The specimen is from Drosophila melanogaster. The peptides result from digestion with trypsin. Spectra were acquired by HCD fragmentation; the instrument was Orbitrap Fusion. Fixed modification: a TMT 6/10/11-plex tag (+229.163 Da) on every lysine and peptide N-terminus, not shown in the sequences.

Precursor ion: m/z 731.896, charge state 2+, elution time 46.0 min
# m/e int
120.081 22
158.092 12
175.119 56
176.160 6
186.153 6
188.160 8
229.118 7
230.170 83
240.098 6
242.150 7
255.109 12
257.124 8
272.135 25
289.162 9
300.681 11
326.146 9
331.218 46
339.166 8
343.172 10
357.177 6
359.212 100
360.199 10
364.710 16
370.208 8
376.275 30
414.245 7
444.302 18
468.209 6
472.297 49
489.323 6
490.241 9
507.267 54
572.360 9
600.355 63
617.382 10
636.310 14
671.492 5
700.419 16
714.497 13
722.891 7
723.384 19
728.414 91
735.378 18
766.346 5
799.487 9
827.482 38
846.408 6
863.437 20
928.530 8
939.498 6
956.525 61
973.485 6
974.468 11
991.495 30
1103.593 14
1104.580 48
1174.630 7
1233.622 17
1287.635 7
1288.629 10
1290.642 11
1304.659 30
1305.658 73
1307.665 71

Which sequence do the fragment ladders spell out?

From precursor m/z 731.896 and charge 2+, the neutral mass comes to 1461.777 Da.

Take water plus a proton (19.018) as the start and read the y series from the C-terminus:
y1 175.119: +156.101 = R
y2 289.162: +114.043 = N
y3 360.199: +71.037 = A
y4 507.267: +147.068 = F
y5 636.310: +129.043 = E
y6 735.378: +99.068 = V
y7 863.437: +128.059 = Q
y8 991.495: +128.058 = Q
y9 1104.580: +113.085 = L/I
MH+ - last y ion: 358.20 = E with the terminal +229.16

b series from the N-terminal end, starting value H+ (1.007):
b1 359.212: +358.205 = E with the terminal +229.16
b2 472.297: +113.085 = L/I
b3 600.355: +128.058 = Q
b4 728.414: +128.059 = Q
b5 827.482: +99.068 = V
b6 956.525: +129.043 = E
b7 1103.593: +147.068 = F
b8 1174.630: +71.037 = A
(MH+ - H2O) less the final b ion: 270.14 = tentatively N + R, order unknown

Matched peptide: EIQQVEFANR. Calculated mass: 1461.778 Da. Caveat: nothing in these steps tells L from I.

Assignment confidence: secure
Labelled peaks: 175.119 [y1], 289.162 [y2], 360.199 [y3], 507.267 [y4], 636.310 [y5], 735.378 [y6], 863.437 [y7], 991.495 [y8], 1104.580 [y9], 359.212 [b1], 472.297 [b2], 600.355 [b3], 728.414 [b4], 827.482 [b5], 956.525 [b6], 1103.593 [b7], 1174.630 [b8], 158.092 [y1-NH3], 272.135 [y2-NH3], 343.172 [y3-NH3], 490.241 [y4-NH3], 846.408 [y7-NH3], 973.485 [y8-H2O], 974.468 [y8-NH3], 939.498 [b6-NH3], 331.218 [a1], 444.302 [a2], 572.360 [a3], 700.419 [a4], 799.487 [a5], 928.530 [a6], 722.891 [precursor-H2O(2+)], 723.384 [precursor-NH3(2+)], 229.118 [VE internal], 242.150 [IQ internal], 257.124 [QQ internal], 339.166 [QVE-H2O internal], 357.177 [QVE internal], 370.208 [IQQ internal], 120.081 [Imm-F], 230.170 [tag ion]